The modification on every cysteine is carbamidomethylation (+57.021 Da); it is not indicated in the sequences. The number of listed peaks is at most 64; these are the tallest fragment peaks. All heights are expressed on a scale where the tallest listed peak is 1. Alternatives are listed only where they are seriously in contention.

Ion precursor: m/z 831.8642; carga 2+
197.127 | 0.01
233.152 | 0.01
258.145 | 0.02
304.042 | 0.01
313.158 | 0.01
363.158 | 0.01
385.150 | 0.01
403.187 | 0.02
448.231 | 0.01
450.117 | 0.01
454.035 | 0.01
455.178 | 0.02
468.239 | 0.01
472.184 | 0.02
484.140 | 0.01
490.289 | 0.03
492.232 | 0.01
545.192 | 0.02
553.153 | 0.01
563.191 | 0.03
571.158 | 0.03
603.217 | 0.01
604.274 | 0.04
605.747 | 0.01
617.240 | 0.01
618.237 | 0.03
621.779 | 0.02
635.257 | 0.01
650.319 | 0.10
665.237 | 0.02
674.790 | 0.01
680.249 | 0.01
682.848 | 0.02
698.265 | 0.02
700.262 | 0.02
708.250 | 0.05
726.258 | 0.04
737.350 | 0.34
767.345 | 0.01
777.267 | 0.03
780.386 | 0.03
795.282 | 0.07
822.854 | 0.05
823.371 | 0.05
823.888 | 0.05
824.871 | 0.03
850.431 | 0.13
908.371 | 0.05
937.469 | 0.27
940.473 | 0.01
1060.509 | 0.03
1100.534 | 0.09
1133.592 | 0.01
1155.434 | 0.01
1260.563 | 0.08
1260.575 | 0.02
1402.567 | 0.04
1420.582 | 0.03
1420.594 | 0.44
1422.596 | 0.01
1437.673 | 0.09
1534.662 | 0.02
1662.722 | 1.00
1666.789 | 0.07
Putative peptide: EICCYSISCK(hib)EK
Assignment confidence: probable
Other contenders: none
Elemental formula: C68H111N17O25S3 | Precursor error: +2.4 ppm | Share of listed intensity explained: 76% | Backbone bonds with an ion: 9 of 11
Labelled peaks:
| m/z | ion |
|---|---|
| 258.15 | y2-18 |
| 385.15 | b3-18 |
| 490.29 | y3 |
| 545.19 | b4-18 |
| 563.19 | b4 |
| 621.78 | y9-18^2 |
| 650.32 | y4 |
| 698.27 | a5 |
| 708.25 | b5-18 |
| 726.26 | b5 |
| 737.35 | y5 |
| 767.35 | y11^2 |
| 795.28 | b6-18 |
| 822.85 | precursor-18^2 |
| 850.43 | y6 |
| 908.37 | b7-18 |
| 937.47 | y7 |
| 1100.53 | y8 |
| 1155.43 | b9-18 |
| 1260.56 | y9 |
| 1402.57 | y10-18 |
| 1420.59 | y10 |
| 1662.72 | precursor |

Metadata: Sample: Mus musculus. Sample conditions: material: kidney. The digest was prepared with trypsin. The mass spectrometer used for acquisition was timsTOF Pro. Fragment peaks have been charge-reduced to 1+ wherever their charge could be determined.